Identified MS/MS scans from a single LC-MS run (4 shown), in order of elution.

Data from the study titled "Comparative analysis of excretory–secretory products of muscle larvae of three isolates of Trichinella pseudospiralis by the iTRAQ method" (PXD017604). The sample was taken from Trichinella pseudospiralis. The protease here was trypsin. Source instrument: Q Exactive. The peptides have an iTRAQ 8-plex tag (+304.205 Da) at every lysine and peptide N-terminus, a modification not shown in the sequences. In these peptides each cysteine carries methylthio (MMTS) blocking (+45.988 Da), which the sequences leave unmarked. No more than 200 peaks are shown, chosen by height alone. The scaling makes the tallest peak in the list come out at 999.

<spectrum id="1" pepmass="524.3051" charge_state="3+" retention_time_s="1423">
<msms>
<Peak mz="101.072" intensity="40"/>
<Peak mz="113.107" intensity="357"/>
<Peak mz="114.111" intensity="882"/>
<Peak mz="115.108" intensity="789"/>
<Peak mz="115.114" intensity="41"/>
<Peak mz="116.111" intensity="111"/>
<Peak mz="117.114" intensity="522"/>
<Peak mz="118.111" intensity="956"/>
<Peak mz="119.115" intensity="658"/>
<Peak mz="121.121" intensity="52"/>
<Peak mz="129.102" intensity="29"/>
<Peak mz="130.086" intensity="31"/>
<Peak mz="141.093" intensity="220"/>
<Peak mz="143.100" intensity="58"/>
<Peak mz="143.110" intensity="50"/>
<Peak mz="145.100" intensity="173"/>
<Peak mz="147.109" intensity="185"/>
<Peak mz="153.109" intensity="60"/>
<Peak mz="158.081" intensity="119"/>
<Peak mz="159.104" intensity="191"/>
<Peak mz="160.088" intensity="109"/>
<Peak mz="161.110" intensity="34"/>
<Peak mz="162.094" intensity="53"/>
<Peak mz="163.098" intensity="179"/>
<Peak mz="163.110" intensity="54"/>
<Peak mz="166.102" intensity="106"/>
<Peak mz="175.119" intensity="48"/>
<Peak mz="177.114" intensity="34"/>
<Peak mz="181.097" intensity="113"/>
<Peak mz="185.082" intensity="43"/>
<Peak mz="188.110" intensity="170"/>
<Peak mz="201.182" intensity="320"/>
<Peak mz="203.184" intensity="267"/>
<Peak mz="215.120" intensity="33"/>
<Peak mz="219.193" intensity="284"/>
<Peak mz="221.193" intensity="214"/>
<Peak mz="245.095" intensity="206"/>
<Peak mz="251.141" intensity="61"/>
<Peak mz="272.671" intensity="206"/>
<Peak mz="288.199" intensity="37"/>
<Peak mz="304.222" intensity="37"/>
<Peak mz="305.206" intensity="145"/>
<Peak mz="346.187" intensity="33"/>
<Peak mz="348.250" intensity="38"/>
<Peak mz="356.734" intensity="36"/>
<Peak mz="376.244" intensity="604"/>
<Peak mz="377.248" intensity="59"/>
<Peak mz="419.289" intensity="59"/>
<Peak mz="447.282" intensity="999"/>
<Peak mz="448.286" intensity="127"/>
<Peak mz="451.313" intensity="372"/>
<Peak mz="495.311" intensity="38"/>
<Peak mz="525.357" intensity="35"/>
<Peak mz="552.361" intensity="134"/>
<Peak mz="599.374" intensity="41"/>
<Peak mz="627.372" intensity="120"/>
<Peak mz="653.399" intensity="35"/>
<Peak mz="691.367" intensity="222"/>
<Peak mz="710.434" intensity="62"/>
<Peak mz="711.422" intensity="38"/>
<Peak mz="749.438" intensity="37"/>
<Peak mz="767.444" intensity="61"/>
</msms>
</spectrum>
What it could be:
1. AAPM[Oxidation]LGGTTK (prob. 0.99)
Chemical formula: C54[13C]14H119N17[15N]2O20S
Intensity explained: 65%
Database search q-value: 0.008
Labelled peaks: b2 (447.282); reporter (118.111); reporter (114.111); reporter (115.108); reporter (119.115); b1 (376.244); reporter (117.114); y1 (451.313); reporter (113.107); b4 (691.367); whole tag (305.206); y2 (552.361); b2 isotope (448.286); b4-CH4SO (627.372); reporter (116.111); y4 (710.434); y5 (767.444); b1 isotope (377.248); a2 (419.289); reporter (121.121); reporter (115.114); a1 (348.250); y5-H2O (749.438); y3 (653.399)

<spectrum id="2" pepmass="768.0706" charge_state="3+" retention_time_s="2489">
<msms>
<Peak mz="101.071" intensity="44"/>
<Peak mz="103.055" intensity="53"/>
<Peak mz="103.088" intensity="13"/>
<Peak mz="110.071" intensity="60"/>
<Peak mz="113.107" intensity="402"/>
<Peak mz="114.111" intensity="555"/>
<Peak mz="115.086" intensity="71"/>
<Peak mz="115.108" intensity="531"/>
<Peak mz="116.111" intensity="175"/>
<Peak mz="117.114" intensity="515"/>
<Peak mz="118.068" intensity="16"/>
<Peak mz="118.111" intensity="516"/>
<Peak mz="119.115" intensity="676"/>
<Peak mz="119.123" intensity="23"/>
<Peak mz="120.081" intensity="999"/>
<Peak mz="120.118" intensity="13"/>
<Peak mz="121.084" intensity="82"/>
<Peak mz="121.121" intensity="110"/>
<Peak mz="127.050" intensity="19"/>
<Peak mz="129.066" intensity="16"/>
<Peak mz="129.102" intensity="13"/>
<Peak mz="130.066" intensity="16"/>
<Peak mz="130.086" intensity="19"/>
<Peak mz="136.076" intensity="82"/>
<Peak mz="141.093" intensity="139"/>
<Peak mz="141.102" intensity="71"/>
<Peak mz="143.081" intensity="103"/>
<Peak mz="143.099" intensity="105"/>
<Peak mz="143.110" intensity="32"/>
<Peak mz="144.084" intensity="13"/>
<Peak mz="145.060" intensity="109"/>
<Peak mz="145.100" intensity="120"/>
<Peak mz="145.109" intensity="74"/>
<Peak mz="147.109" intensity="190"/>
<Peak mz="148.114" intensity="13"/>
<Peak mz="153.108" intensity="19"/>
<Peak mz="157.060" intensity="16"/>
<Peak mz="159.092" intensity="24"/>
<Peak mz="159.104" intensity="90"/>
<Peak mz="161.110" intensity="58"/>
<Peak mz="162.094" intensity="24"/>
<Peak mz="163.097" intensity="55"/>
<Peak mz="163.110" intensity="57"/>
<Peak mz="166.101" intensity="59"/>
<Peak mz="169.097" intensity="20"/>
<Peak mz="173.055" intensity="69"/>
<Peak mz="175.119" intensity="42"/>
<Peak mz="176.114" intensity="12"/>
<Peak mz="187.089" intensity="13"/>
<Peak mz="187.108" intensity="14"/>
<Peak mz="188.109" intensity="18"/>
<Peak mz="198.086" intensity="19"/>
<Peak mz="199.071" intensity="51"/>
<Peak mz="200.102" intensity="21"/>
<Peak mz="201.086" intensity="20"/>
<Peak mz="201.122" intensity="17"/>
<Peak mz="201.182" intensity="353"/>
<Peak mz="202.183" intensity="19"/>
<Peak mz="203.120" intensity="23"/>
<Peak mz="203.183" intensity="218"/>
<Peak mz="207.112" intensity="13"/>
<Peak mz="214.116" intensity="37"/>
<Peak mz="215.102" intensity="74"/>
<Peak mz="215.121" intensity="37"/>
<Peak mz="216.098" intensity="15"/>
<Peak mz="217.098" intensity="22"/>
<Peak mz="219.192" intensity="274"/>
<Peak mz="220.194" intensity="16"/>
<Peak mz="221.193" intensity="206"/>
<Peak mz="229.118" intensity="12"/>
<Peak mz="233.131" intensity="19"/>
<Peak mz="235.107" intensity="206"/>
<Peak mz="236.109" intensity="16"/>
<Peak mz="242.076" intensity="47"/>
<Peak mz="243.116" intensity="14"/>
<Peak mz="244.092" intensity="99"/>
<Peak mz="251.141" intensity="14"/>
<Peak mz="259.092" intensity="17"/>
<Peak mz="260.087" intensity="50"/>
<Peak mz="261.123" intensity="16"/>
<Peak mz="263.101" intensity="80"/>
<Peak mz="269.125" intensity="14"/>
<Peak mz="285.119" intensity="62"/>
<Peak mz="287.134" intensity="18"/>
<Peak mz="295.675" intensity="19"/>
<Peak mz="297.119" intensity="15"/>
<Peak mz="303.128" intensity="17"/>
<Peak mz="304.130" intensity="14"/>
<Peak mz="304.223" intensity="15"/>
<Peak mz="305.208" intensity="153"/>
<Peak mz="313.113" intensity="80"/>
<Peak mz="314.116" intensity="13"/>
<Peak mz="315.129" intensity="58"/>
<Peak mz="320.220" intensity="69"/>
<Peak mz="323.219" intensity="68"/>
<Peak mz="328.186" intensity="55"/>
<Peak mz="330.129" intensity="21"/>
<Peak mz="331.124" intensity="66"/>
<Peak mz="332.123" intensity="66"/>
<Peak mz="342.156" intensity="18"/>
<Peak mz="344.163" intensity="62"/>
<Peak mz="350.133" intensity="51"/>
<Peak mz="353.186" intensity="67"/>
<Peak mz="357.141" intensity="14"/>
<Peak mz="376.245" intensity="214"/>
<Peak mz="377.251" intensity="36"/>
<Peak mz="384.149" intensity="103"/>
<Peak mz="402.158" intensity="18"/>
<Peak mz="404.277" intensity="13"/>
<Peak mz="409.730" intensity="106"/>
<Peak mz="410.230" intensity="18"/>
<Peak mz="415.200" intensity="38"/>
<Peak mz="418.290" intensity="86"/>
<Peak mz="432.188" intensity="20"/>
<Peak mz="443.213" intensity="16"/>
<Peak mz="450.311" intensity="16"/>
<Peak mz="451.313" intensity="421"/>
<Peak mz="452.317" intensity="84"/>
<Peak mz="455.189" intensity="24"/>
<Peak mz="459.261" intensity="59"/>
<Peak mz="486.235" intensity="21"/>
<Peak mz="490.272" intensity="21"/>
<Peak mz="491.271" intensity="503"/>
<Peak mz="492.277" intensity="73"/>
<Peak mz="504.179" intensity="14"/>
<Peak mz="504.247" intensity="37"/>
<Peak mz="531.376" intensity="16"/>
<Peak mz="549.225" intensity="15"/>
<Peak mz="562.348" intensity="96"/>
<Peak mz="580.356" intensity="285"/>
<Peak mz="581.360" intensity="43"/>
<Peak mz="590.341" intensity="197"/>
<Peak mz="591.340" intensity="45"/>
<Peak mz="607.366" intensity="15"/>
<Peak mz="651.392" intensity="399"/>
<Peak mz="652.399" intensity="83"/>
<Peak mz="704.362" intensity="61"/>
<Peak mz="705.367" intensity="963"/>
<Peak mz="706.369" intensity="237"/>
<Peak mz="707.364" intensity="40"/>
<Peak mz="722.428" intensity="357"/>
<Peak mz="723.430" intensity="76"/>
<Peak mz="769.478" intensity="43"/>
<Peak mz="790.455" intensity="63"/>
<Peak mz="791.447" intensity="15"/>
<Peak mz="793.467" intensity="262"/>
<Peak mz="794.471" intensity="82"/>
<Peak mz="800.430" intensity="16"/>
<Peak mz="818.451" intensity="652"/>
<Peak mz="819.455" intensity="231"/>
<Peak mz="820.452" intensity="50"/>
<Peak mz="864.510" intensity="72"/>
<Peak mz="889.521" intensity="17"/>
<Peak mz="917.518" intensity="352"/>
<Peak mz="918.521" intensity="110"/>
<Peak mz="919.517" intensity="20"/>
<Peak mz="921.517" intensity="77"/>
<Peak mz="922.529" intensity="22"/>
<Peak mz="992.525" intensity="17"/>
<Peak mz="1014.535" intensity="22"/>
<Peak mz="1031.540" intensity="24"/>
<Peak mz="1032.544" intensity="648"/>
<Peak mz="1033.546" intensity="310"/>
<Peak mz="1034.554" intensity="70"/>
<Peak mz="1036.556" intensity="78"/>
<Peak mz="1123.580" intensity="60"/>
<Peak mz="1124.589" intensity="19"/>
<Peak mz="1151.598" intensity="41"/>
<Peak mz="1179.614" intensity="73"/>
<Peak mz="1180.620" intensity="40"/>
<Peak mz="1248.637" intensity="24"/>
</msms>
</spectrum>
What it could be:
1. ADVDLVDFSN[Deamidated]GAAAAEK (prob. 0.90)
Chemical formula: C86[13C]14H160N24[15N]2O35
Intensity explained: 70%
Labelled peaks: b4 (705.367); reporter (119.115); b5 (818.451); b7 (1032.544); reporter (114.111); reporter (115.108); reporter (118.111); reporter (117.114); b2 (491.271); y1 (451.313); reporter (113.107); y3 (651.392); y4 (722.428); b6 (917.518); b7 isotope (1033.546); y2 (580.356); y5 (793.467); b4 isotope (706.369); b5 isotope (819.455); b1 (376.245); int FS (235.107); b3 (590.341); reporter (116.111); whole tag (305.208); reporter (121.121); b6 isotope (918.521); int N[Deamidated]G-CO (145.060); int AA (143.081); int N[Deamidated]GA (244.092); a3 (562.348); y1 isotope (452.317); y3 isotope (652.399); y5 isotope (794.471); int DF (263.101); y8 (1036.556); y7 (921.517); y4 isotope (723.430); int DV (215.102); b8 (1179.614); b2 isotope (492.277); y6 (864.510); int AA-CO (115.086); b7 2nd isotope (1034.554); int N[Deamidated]G (173.055); int SN[Deamidated]GA (331.124); int DFS-H2O (332.123); a5 (790.455); y9 (1123.580); int N[Deamidated]GAA (315.129); int VDL (328.186); int DFS (350.133); b5 2nd isotope (820.452); int SN[Deamidated]G (260.087); int SN[Deamidated]G-H2O (242.076); b3 isotope (591.340); int GA-CO (101.071); y2 isotope (581.360); precursor 2+ (1151.598); b8 isotope (1180.620); int AAA (214.116); b1 isotope (377.251); b9-H2O (1248.637); b7-H2O (1014.535); int GAA (200.102); int DVD (330.129); b6 2nd isotope (919.517); int AE (201.086); y9 isotope (1124.589); int DL-CO (201.122); a6 (889.521); int GA (129.066); int FS isotope (236.109); int DVDL (443.213); int DV-CO (187.108); int AA isotope (144.084); int FS-CO (207.112); reporter (120.118); int DL (229.118)

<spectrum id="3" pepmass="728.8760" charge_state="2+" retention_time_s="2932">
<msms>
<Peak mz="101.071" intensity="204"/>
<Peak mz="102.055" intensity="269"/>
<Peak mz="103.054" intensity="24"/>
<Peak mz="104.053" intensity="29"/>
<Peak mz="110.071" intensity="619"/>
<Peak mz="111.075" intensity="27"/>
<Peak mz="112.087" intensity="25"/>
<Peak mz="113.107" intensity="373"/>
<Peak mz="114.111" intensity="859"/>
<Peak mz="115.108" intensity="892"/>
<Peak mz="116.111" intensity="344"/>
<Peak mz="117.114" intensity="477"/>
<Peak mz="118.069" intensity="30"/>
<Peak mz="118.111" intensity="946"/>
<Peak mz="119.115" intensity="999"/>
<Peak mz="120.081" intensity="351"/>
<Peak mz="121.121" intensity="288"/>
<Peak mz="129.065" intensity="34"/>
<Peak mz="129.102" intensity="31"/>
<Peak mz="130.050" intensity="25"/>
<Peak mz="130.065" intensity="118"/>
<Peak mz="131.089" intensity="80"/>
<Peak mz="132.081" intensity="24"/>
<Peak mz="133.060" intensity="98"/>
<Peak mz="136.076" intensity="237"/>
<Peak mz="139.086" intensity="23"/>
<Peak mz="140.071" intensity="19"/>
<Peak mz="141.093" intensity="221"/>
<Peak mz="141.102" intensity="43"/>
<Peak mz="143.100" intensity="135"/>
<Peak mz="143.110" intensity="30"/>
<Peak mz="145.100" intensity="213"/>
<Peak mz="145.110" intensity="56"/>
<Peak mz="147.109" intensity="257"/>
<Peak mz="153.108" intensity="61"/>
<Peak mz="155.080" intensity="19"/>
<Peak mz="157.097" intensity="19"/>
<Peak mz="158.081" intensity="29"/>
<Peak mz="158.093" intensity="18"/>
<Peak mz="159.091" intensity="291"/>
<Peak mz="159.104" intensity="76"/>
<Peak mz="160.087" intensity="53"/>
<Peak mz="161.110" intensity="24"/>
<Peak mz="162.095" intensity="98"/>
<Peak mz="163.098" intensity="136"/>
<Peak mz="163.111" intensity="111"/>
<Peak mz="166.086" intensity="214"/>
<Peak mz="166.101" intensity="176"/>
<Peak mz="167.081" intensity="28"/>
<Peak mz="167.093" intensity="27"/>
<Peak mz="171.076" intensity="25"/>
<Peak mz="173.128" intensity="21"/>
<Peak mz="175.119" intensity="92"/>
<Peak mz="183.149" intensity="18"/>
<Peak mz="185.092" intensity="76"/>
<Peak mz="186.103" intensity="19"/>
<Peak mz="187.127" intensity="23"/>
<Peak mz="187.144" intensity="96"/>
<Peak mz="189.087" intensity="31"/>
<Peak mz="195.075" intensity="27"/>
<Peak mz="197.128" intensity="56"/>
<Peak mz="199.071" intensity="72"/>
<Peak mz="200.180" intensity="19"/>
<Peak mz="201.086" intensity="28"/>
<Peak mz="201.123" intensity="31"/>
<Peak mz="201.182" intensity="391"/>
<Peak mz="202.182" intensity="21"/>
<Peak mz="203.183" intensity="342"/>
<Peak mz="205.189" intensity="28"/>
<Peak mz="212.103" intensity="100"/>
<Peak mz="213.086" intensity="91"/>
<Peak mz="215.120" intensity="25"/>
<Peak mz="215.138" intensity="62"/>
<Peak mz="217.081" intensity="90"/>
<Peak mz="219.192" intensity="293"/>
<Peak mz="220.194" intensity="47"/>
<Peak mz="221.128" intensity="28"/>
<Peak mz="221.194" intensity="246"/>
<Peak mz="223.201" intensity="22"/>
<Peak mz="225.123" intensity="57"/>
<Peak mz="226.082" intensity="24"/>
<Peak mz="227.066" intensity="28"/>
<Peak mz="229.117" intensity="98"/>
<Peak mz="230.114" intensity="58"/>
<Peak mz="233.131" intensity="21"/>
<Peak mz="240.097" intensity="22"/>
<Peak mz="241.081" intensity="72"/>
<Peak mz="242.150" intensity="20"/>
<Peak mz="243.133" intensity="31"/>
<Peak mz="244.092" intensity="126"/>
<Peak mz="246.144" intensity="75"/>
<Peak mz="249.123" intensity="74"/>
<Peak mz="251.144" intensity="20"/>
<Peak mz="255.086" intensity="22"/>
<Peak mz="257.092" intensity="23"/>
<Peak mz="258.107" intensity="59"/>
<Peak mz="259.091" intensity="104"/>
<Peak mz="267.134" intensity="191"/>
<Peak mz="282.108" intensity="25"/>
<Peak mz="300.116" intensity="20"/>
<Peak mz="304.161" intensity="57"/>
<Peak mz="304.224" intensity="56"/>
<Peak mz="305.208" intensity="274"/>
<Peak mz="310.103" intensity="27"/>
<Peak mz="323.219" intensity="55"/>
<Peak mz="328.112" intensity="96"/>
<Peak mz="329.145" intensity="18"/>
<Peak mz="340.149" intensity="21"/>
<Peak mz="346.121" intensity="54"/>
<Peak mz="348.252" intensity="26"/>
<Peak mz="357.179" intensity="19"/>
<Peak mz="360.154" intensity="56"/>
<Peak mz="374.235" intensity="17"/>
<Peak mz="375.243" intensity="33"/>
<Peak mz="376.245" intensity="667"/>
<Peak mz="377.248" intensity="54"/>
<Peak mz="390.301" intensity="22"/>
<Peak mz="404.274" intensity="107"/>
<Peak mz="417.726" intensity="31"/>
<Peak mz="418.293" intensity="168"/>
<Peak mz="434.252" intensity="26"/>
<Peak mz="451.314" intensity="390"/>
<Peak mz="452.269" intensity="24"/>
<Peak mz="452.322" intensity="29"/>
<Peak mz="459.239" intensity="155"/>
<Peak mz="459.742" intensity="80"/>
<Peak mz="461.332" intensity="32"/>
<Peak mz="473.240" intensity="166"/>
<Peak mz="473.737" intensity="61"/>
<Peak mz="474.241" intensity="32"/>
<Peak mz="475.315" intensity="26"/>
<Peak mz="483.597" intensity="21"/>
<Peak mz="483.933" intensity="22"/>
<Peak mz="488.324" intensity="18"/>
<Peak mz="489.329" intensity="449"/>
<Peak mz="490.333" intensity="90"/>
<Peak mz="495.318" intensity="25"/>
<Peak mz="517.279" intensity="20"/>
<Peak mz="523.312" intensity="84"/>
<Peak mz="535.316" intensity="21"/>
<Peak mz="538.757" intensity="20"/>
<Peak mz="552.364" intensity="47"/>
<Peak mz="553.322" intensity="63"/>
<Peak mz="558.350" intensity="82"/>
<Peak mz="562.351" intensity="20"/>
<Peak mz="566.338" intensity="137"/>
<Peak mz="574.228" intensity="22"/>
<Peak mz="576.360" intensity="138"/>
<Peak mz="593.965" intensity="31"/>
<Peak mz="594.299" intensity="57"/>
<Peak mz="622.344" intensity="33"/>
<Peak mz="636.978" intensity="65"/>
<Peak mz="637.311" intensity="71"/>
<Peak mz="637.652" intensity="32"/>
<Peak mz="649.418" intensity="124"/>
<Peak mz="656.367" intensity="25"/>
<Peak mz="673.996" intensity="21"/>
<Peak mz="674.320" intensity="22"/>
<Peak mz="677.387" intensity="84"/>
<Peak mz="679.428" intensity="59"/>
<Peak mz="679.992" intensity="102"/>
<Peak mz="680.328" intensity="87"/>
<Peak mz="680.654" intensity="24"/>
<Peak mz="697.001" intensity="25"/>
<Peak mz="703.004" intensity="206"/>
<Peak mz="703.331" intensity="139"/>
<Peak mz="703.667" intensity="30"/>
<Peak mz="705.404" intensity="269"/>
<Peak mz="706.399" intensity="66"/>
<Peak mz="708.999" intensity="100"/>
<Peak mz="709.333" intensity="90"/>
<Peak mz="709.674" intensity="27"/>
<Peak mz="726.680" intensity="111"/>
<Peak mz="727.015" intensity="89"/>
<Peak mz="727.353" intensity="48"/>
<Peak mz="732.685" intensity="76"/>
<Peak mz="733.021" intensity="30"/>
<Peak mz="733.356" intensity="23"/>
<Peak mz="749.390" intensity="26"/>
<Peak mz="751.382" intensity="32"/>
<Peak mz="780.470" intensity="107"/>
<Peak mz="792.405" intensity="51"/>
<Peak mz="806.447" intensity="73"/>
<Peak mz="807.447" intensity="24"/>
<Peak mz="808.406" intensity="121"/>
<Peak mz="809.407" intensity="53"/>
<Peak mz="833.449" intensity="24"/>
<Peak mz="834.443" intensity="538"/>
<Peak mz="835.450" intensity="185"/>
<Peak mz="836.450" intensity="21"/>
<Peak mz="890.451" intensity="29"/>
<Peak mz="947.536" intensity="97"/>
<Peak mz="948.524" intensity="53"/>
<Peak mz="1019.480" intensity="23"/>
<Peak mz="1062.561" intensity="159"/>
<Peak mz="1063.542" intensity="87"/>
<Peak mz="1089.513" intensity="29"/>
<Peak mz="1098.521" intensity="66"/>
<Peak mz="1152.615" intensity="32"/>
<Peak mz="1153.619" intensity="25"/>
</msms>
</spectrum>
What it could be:
1. AISEELDQTF (prob. 0.99)
Chemical formula: C57[13C]7H101N14[15N]O23
Intensity explained: 44%
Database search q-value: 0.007
Labelled peaks: reporter (119.115); reporter (118.111); reporter (115.108); reporter (114.111); b1 (376.245); b5 (834.443); reporter (117.114); b2 (489.329); reporter (113.107); reporter (116.111); reporter (121.121); whole tag (305.208); b4 (705.404); imm E (102.055); y1 (166.086); imm Q (101.071); y2 (267.134); b5 isotope (835.450); b7 (1062.561); b3 (576.360); b6 (947.536); int SEE-H2O (328.112); b2 isotope (490.333); b3-H2O (558.350); y2-H2O (249.123); a5 (806.447); int SEE (346.121); b1 isotope (377.248); a2 (461.332); a1 (348.252); a5 isotope (807.447); b5 2nd isotope (836.450)

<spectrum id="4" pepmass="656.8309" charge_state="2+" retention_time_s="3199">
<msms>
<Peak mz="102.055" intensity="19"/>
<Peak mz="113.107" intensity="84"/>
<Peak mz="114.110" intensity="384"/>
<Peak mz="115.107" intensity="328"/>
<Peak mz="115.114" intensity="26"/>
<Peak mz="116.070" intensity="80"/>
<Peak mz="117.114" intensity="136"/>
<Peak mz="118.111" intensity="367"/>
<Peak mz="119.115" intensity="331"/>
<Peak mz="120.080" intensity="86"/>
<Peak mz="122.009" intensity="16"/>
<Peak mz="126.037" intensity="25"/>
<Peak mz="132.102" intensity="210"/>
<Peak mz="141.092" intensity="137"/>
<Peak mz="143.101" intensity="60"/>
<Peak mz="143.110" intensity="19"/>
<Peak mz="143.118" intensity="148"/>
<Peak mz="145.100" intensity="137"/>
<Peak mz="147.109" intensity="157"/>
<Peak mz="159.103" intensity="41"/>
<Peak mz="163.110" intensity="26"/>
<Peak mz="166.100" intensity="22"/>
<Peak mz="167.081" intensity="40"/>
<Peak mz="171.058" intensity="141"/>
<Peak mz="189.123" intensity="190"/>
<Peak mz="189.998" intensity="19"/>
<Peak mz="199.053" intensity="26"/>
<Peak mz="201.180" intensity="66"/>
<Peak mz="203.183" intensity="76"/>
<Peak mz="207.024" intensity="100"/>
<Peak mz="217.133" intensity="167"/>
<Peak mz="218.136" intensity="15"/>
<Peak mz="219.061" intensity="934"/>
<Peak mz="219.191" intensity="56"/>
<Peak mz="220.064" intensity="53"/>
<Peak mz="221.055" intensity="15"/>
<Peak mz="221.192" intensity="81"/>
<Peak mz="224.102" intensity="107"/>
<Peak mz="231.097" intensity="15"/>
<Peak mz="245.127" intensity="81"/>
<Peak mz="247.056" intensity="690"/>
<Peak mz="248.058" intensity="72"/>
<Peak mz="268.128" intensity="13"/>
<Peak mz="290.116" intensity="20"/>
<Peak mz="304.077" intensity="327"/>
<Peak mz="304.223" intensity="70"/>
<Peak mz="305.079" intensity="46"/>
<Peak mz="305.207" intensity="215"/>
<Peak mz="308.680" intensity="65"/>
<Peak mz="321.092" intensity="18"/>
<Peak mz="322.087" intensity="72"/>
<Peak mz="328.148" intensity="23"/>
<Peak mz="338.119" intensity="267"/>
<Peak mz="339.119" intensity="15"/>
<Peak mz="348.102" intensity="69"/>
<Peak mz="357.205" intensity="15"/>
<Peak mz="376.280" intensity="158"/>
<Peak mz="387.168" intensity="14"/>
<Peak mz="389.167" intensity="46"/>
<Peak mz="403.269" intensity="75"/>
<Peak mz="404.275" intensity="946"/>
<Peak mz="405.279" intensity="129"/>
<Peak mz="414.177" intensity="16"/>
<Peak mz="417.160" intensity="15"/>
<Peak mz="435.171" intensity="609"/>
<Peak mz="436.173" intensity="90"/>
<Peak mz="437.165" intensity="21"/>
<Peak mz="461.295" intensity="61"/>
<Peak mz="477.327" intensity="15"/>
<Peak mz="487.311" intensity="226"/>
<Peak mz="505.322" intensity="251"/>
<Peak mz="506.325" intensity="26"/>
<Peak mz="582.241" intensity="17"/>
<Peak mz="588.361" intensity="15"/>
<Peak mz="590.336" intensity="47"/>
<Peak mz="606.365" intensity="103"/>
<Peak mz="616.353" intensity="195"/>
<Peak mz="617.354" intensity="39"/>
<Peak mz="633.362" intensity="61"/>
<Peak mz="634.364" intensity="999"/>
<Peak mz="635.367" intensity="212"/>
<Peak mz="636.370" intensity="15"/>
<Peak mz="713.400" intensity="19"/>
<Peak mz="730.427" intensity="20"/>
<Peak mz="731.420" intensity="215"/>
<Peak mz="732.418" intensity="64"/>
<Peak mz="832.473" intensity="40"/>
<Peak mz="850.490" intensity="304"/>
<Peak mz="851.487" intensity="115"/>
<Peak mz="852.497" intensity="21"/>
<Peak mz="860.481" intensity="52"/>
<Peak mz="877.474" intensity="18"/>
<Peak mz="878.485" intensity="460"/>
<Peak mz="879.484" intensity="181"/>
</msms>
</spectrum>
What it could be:
1. VTEPFPCGL (prob. 0.99)
Chemical formula: C52[13C]7H93N12[15N]O16S2
Intensity explained: 80%
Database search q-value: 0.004
Labelled peaks: b3 (634.364); b1 (404.275); int PC-CO (219.061); int PC (247.056); y4 (435.171); b5 (878.485); reporter (114.110); reporter (118.111); reporter (119.115); reporter (115.107); int PCG (304.077); a5 (850.490); y3 (338.119); b2 (505.322); b2-H2O (487.311); b4 (731.420); b3 isotope (635.367); y1 (132.102); b3-H2O (616.353); y2 (189.123); b5 isotope (879.484); int PF-CO (217.133); a1 (376.280); reporter (117.114); b1 isotope (405.279); a5 isotope (851.487); a3 (606.365); int CG (207.024); y4 isotope (436.173); reporter (113.107); int PF (245.127); int PC isotope (248.058); b4 isotope (732.418); int PC-CO isotope (220.064); b5-H2O (860.481); int PCG isotope (305.079); b3-H2O isotope (617.354); reporter (115.114); b2 isotope (506.325); int TEP (328.148); a5 2nd isotope (852.497); imm E (102.055); b4-H2O (713.400); y5 (582.241); y3 isotope (339.119); int TE (231.097); int PF-CO isotope (218.136); y4-H2O (417.160); b3 2nd isotope (636.370); a2 (477.327)